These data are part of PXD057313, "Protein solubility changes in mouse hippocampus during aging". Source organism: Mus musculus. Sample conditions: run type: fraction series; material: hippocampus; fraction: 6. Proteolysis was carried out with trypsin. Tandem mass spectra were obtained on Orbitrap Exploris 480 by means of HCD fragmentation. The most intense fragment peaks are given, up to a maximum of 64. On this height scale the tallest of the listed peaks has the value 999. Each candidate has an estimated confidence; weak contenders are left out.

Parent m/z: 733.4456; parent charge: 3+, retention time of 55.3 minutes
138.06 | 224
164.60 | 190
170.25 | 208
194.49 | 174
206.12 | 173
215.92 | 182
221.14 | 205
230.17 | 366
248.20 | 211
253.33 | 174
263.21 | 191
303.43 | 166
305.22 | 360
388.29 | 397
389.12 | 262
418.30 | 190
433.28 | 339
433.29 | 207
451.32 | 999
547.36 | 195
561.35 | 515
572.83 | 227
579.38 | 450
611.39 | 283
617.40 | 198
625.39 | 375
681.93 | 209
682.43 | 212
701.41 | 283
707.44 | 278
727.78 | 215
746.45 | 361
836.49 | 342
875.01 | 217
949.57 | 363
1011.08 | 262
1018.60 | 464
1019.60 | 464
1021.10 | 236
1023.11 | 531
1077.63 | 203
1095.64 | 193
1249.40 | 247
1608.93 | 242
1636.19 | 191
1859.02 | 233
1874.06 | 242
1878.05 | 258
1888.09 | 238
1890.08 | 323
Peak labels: 451.32 y(1), 579.38 y(2), 707.44 y(3), 836.49 y(4), 949.57 y(5), 1077.63 y(6), 433.28 b(1), 433.29 b(2)²⁺, 561.35 b(4)²⁺, 625.39 b(5)²⁺, 681.93 b(6)²⁺, 746.45 b(7)²⁺, 875.01 y(9)-NH3²⁺, 727.78 prec-NH3³⁺, 305.22 intact tag, 682.43 b(6)²⁺ iso1
Peptide matches: {"(+304.21)-QK(+304.21)QQQLEQQK(+304.21)": "99%"}
Modified residues: a TMTpro tag on the N-terminus, a TMTpro tag on K2 and a TMTpro tag on K10; Chemical formula: C77[13C]21H167N21[15N]6O28; Calculated mass: 2197.3001 Da; Intensity explained: 40%; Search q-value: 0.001; From protein: Solute carrier family 22 member 6 (Slc22a6, Q8VC69); Residues: 521-530; Taxon: Mus musculus